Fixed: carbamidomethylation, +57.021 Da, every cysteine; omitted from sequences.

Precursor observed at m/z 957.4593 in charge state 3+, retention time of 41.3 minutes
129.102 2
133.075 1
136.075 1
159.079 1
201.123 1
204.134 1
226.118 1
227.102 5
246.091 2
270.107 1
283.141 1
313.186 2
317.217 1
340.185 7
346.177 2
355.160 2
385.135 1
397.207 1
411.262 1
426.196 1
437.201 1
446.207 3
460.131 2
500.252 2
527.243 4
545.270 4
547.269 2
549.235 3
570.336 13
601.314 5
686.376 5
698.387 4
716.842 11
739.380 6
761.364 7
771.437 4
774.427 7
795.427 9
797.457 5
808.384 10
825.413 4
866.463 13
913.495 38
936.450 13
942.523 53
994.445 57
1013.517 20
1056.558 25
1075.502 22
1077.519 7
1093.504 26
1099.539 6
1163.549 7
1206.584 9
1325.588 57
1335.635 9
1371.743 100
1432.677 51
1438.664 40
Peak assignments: y5 at 547.269, y7 +NF at 808.384, y9 +GE at 994.445, y10 +V at 1093.504, y11 +L at 1206.584, y12 +E at 1335.635, y13 +P at 1432.677, y13++ at 716.842, b8 at 795.427, b9 +A at 866.463, b14 at 1325.588, b15 +I at 1438.664, y1-H2O at 129.102, y2-NH3 at 201.123, y10-H2O at 1075.502, b12-H2O at 1077.519, internal PQ at 226.118, internal PE at 227.102, internal IPE at 340.185, internal PQE at 355.160, internal PQEA at 426.196
Peptide candidates:
  AGIKPQEAAGGDDDIPELVGENFEEAAK [0.90]
Modifications: none
Molecular formula: C123H192N32O47
Calculated monoisotopic mass: 2869.3618 Da
Precursor error: -2.0 ppm
Matched intensity: 49%
Backbone bonds with an ion: 10 of 27
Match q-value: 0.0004
Protein match: Nascent polypeptide-associated complex subunit beta (PPAR00522_LOCUS12989, A0A6U0WIK2)
Location: 122-149

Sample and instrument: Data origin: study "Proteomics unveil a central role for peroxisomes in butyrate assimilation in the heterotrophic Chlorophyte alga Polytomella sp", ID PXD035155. Sample origin: Polytomella sp. SAG 198.80. Experimental condition: strain: SAG 198.80; material: cells; medium: HBP medium with butyrate (1 gC/L); time: exponential growth phase. The digesting enzyme was trypsin. Data acquired on Q Exactive HF.